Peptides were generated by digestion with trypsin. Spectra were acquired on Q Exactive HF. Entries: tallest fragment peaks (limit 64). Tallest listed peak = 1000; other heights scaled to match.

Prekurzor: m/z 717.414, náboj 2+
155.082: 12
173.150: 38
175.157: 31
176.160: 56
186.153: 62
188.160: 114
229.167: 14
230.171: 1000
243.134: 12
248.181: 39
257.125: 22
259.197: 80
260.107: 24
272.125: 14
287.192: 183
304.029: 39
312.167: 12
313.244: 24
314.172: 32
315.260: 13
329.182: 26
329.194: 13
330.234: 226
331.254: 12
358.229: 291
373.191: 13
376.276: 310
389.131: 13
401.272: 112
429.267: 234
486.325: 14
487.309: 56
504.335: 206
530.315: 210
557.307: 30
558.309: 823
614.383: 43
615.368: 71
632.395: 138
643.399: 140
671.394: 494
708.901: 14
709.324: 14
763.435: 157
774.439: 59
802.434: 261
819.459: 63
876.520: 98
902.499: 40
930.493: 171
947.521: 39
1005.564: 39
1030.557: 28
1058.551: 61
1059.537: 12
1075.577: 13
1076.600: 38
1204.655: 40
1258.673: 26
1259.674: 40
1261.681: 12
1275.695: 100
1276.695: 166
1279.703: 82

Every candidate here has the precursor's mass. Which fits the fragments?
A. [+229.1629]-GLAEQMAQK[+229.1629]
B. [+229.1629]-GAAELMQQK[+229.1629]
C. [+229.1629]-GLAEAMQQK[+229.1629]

B.

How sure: 99%
Fragment ions: [(376.276, "y1"), (504.335, "y2"), (632.395, "y3"), (763.435, "y4"), (876.520, "y5"), (1005.564, "y6"), (1076.600, "y7"), (287.192, "b1"), (358.229, "b2"), (429.267, "b3"), (558.309, "b4"), (671.394, "b5"), (802.434, "b6"), (930.493, "b7"), (1058.551, "b8"), (486.325, "y2-H2O"), (487.309, "y2-NH3"), (614.383, "y3-H2O"), (615.368, "y3-NH3"), (259.197, "a1"), (330.234, "a2"), (401.272, "a3"), (530.315, "a4"), (643.399, "a5"), (774.439, "a6"), (902.499, "a7"), (1030.557, "a8"), (708.901, "prec-NH3 2+"), (243.134, "EL internal"), (257.125, "QQ internal"), (260.107, "MQ internal"), (272.125, "AAE internal"), (314.172, "AEL internal"), (373.191, "LMQ internal"), (230.171, "tag ion")]